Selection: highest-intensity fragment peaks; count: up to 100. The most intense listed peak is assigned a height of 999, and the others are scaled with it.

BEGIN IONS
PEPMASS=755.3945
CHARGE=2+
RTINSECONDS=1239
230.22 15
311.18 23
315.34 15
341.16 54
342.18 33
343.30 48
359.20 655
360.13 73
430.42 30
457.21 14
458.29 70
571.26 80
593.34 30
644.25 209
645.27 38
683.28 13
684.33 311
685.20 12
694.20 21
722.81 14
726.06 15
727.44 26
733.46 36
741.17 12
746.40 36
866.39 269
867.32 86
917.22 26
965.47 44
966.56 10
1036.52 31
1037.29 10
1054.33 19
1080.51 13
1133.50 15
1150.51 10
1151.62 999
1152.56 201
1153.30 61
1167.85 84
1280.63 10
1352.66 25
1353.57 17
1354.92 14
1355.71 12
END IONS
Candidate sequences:
#1 [TMT6plex]-ISYTGDVADPSR - very strong, 99%
Mods: a TMT 6/10/11-plex tag on the N-terminus
Calculated monoisotopic mass: 1508.7674 Da
Mass error: +4.7 ppm
Backbone bonds with an ion: 8 of 11
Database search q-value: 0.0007
Taxon: Homo sapiens
Measured neutral mass: 1508.774 Da
Order not shown by the fragments: G5-D6, P10-R12
Annotation:
m/z 341.16: y3-H2O
m/z 343.30: b1
m/z 359.20: y3
m/z 360.13: y3 isotope
m/z 430.42: b2
m/z 593.34: b3
m/z 644.25: y6
m/z 645.27: y6 isotope
m/z 694.20: b4
m/z 733.46: b5-H2O
m/z 746.40: prec-H2O++
m/z 866.39: b6
m/z 867.32: b6 isotope
m/z 965.47: b7
m/z 966.56: b7 isotope
m/z 1036.52: b8
m/z 1151.62: b9
m/z 1152.56: b9 isotope
m/z 1167.85: y11

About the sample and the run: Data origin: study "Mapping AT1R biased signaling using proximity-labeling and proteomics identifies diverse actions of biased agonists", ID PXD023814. Species of origin: Homo sapiens. Sample conditions: material: cells (streptavidin-enriched proximity-labeled proteins); genotype: doxycycline-inducible AT1R-APEX overexpression; extract: biotin-streptavidin enrichment; method: TMT multiplexed labeling, Orbitrap. Digestion protease: trypsin. Spectra were acquired by CID fragmentation. Fragments were measured at unit resolution, so match them within 0.5 m/z.